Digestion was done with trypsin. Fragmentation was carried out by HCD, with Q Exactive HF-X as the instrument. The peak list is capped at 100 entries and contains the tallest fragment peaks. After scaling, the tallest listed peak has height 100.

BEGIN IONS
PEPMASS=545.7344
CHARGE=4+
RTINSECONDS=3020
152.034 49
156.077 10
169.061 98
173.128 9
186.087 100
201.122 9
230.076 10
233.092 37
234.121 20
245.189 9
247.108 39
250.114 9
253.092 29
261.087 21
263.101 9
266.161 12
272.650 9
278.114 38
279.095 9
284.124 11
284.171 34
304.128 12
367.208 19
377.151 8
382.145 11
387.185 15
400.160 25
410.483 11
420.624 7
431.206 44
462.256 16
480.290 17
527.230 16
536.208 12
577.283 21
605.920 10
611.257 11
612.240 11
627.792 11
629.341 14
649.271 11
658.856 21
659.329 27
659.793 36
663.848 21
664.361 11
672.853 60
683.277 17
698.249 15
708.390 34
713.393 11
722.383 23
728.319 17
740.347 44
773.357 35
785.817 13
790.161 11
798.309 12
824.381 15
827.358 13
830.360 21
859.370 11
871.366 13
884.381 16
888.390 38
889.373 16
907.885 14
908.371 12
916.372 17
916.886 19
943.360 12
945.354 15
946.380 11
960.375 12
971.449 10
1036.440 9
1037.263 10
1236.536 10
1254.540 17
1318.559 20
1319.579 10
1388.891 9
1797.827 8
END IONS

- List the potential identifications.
  GQYNFDHPDAFDNDLM(ox)HK
Confidence: 0.99

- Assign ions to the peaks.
  b2-NH3 (169.061) | b2 (186.087) | y2-H2O (266.161) | y4++ (272.650) | int. PDA (284.124) | y2 (284.171) | y3-CH4SO (367.208) | y6++ (387.185) | int. FDH (400.160) | y3 (431.206) | y4-CH4SO (480.290) | y10++ (611.257) | y11-CH4SO++ (627.792) | y5 (659.329) | y11++ (659.793) | y12++ (728.319) | y6 (773.357) | y14++ (859.370) | y7-NH3 (871.366) | y7 (888.390) | y15-NH3++ (907.885) | y15++ (916.372) | y11 (1318.559)